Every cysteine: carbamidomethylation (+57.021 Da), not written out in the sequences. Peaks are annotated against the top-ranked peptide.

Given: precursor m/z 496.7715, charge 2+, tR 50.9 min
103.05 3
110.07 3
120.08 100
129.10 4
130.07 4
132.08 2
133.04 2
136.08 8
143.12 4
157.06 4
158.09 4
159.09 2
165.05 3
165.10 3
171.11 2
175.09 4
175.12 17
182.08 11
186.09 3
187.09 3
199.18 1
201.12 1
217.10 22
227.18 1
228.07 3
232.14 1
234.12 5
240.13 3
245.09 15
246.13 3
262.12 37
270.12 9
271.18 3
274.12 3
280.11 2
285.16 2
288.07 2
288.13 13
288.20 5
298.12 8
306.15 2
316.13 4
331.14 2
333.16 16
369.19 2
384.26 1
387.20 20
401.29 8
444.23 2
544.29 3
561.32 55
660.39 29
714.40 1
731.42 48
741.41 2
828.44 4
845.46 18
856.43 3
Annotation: y1 175.12 | y2 288.20 | y3 401.29 | y4 561.32 | y5 660.39 | y6 731.42 | y7 845.46 | b2 262.12 | b3 333.16 | y1-NH3 158.09 | y2-NH3 271.18 | y3-NH3 384.26 | y4-NH3 544.29 | y6-NH3 714.40 | y7-NH3 828.44 | b2-NH3 245.09 | b3-NH3 316.13 | a2 234.12 | internal AV-CO 143.12 | internal AV 171.11 | internal NA 186.09 | internal LI-CO 199.18 | internal LI 227.18 | internal CL-CO 246.13 | internal CL 274.12 | internal NAV 285.16 | internal AVC 331.14 | internal CLI 387.20 | internal AVCL 444.23 | immonium F 120.08 | immonium C(cam) 133.04
Assignment: FNAVCLIR, 99%
Modifications: only the fixed ones; Chemical formula: C44H73N13O11S; Calculated mass: 991.5273 Da; From protein: Agrin (AGRN, A0ABI7YBZ4); Protein's organism: Felis catus; Precursor neutral mass: 991.528 Da; Residues whose order the peaks leave open: none

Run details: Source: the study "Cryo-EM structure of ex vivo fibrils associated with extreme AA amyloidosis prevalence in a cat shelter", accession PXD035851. Species: Felis catus. Conditions of this sample: strain: domestic short hair; material: kidney; health: AA amyloidosis with renal failure; setting: animal shelter. The proteins were cleaved with trypsin. Instrument: Q Exactive (fragmentation by HCD).